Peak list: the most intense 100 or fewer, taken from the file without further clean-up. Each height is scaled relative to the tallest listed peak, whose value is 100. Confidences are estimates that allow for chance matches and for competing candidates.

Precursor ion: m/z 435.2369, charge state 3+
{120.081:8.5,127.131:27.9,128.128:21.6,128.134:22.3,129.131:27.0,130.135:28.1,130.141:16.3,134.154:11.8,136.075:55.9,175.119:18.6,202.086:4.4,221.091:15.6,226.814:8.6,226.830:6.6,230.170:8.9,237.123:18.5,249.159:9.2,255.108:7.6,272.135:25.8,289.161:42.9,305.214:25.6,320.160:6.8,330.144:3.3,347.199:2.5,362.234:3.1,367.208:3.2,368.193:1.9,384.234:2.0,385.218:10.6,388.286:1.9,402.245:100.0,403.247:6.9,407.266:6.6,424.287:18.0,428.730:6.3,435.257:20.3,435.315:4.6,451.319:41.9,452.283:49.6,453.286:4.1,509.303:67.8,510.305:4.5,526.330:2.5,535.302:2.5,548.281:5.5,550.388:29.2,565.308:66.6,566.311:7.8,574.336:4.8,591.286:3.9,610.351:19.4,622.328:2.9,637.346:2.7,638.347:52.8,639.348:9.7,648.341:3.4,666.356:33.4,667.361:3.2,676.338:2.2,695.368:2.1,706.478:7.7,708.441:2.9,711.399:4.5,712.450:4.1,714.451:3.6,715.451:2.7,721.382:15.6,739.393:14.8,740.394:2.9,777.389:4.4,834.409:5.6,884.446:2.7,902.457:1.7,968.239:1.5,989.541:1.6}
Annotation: 402.245: y(3), 509.303: b(2), 565.308: y(4), 136.075: immonium Y, 638.347: b(3), 452.283: b(1), 289.161: y(2), 666.356: y(5), 130.135: reporter ion, 127.131: reporter ion, 129.131: reporter ion, 272.135: y(2)-NH3, 305.214: whole tag, 128.134: reporter ion, 128.128: reporter ion, 610.351: a(3), 175.119: y(1), 424.287: a(1), 130.141: reporter ion, 721.382: b(4)-H2O, 739.393: b(4), 134.154: reporter ion, 385.218: y(3)-NH3, 639.348: b(3) M+1, 120.081: immonium F, 566.311: y(4) M+1, 403.247: y(3) M+1, 834.409: y(7)-H2O, 548.281: y(4)-NH3, 510.305: b(2) M+1, 711.399: a(4), 777.389: y(6)-H2O, 453.286: b(1) M+1, 648.341: y(5)-H2O, 667.361: y(5) M+1, 740.394: b(4) M+1, 884.446: b(5)-H2O, 384.234: y(3)-H2O, 902.457: b(5)
Sequences that fit:
  (tmtpro)-FGETYINR (secure)
Modified residues: a TMTpro tag on the N-terminus
Formula: C53[13C]7H91N13[15N]2O17
Theoretical neutral mass: 1302.6893 Da
Precursor error: -0.3 ppm
Share of listed intensity explained: 77%
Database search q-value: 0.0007
Residues the ladder does not order: none

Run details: The protease here was trypsin. MS used: Orbitrap Fusion Lumos.